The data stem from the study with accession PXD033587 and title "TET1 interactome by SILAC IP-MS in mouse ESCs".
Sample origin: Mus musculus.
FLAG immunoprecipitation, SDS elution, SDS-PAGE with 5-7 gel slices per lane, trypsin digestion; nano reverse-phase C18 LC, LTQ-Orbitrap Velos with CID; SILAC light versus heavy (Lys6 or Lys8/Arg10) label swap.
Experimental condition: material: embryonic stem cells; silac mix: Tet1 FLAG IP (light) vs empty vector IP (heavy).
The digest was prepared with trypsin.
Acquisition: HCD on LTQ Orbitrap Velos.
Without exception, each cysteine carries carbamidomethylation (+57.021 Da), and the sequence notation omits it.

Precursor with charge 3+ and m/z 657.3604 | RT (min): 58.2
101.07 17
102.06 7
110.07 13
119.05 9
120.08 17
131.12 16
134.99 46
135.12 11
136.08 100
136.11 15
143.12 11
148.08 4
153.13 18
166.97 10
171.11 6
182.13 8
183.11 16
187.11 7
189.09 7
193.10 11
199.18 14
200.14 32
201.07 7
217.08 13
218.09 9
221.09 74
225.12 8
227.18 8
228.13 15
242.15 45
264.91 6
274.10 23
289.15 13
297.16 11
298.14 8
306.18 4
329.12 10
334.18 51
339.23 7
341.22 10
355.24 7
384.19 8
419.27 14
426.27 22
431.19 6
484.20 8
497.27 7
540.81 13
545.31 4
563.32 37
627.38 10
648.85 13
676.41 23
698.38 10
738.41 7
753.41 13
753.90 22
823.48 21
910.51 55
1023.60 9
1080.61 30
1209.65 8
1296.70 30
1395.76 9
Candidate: YGLLQVSEGLSFLHSSVK(+6.02)
Probability: 0.99
Competing matches: none in contention
PTMs: a heavy SILAC label on K18
Elemental formula: C84[13C]6H142N22O27
Monoisotopic mass: 1969.0616 Da
Explained intensity: 78%
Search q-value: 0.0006
Protein: SCY1-like protein 2 (Scyl2, Q8CFE4)
Precursor neutral mass: 1969.059 Da
Order not fixed by the main ion series: Y1-G2, L4-Q5, S16-V17
Peak labels: 101.07 -> imm(Q); 102.06 -> imm(E); 110.07 -> imm(H); 120.08 -> imm(F); 135.12 -> y(1)-H2O+; 136.08 -> imm(Y); 136.11 -> y(1)-NH3+; 143.12 -> internal-GL-CO; 153.13 -> y(1)+; 171.11 -> internal-GL; 187.11 -> internal-VS; 189.09 -> internal-SE-CO; 193.10 -> a(2)+; 199.18 -> internal-LL-CO; 200.14 -> internal-QV-CO; 217.08 -> internal-SE; 221.09 -> b(2)+; 227.18 -> internal-LL; 228.13 -> internal-QV; 242.15 -> internal-LQ; 274.10 -> internal-SEG; 306.18 -> a(3)+; 334.18 -> b(3)+; 339.23 -> y(3)+; 341.22 -> internal-LQV; 355.24 -> internal-LLQ; 426.27 -> y(4)+; 540.81 -> y(10)++; 545.31 -> y(5)-H2O+; 563.32 -> y(5)+; 648.85 -> y(12)++; 676.41 -> y(6)+; 698.38 -> y(13)++; 753.41 -> y(14)-H2O++; 753.90 -> y(14)-NH3++; 823.48 -> y(7)+; 910.51 -> y(8)+; 1023.60 -> y(9)+; 1080.61 -> y(10)+; 1209.65 -> y(11)+; 1296.70 -> y(12)+; 1395.76 -> y(13)+